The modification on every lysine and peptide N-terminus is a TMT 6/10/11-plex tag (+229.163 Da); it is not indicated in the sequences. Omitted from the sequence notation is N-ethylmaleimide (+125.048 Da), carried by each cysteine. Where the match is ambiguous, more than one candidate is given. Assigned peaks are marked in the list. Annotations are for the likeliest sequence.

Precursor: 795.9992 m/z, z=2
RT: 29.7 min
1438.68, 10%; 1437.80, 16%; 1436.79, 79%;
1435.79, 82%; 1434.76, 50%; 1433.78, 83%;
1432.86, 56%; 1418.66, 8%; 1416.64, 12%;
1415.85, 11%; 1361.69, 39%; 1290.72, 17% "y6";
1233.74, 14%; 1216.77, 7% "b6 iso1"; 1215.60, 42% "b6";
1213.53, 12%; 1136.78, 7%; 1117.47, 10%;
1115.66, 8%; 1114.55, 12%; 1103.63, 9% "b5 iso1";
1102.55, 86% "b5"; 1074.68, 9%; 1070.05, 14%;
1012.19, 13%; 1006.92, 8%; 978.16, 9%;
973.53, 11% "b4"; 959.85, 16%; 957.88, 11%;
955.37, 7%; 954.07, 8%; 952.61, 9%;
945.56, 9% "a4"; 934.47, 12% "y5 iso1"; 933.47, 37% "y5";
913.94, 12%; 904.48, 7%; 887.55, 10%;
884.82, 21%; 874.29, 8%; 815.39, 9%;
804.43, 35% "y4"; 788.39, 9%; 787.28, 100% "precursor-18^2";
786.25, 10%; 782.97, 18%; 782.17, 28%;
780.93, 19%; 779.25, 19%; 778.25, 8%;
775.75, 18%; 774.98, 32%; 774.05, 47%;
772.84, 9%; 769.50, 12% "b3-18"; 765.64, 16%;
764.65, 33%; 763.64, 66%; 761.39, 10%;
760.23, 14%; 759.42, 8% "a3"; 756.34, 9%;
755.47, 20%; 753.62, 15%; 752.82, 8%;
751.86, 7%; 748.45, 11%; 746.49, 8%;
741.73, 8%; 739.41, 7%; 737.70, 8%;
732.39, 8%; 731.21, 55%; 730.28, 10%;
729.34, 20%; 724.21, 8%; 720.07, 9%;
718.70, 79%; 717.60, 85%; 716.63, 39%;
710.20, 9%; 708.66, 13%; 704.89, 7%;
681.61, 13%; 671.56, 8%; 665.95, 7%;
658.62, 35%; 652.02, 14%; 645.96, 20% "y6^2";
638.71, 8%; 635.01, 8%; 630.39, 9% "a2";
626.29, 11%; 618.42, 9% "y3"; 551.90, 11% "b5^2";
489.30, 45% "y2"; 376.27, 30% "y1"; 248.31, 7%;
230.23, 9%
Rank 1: AKEWELK
Conf.: 0.99
Mods: only the fixed ones
Monoisotopic mass: 1589.9750 Da
Mass error: +5.6 ppm
Matched intensity: 24%
Neutral mass: 1589.984 Da

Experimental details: Sample organism: Mus musculus. Protein digestion was performed with trypsin. Instrument used: LTQ Orbitrap Velos. Fragmentation used: CID. Fragments were measured at unit resolution, so match them within 0.5 m/z.